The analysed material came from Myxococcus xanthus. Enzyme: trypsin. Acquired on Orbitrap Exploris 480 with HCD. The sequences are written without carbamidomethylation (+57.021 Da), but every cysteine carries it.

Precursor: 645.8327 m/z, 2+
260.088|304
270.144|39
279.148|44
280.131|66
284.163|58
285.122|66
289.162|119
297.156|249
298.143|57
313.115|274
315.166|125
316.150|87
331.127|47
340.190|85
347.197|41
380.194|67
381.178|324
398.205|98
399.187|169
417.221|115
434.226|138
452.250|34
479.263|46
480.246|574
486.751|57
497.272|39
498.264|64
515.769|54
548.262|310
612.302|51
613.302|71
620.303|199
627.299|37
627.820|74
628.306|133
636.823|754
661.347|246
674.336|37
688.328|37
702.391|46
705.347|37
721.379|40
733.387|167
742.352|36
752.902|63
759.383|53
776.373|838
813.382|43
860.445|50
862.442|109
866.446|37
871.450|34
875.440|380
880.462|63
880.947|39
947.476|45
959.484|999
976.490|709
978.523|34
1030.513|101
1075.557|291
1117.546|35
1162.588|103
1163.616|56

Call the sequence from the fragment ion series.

The precursor ion at m/z 645.8327 carries charge 2+, so its neutral mass is 1289.651 Da.

The y series is read from the C-terminus and starts from water plus a proton (19.018):
y 289.162: +270.144 = a gap consistent with N + R
y 417.221: +128.059 = Q
y 548.262: +131.041 = M
y 661.347: +113.085 = L/I
y 776.373: +115.026 = D
y 875.440: +99.067 = V
y 976.490: +101.050 = T
y 1075.557: +99.067 = V
y 1162.588: +87.031 = S
From the last y ion to the intact peptide (MH+): 128.07 = Q

Together the steps give QSVTVDLMQ[270.144], with each open stretch written as its mass. L stands for leucine or isoleucine, which have the same mass.

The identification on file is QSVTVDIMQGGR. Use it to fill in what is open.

GGR weighs 270.144, for the gap of 270.144.
Whole peptide: calculated 1289.640 Da, measured 1289.651.

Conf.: very likely, 90%
Fragment matches:
y3: 289.16
y4: 417.22
y5: 548.26
y6: 661.35
y7: 776.37
y8: 875.44
y9: 976.49
y10: 1075.56
y11: 1162.59
b3: 315.17
b3-H2O: 297.16
b3-NH3: 298.14
b4-H2O: 398.21
b4-NH3: 399.19
b5-H2O: 497.27
b6-H2O: 612.30
precursor-H2O++: 636.82
internal TVD: 316.15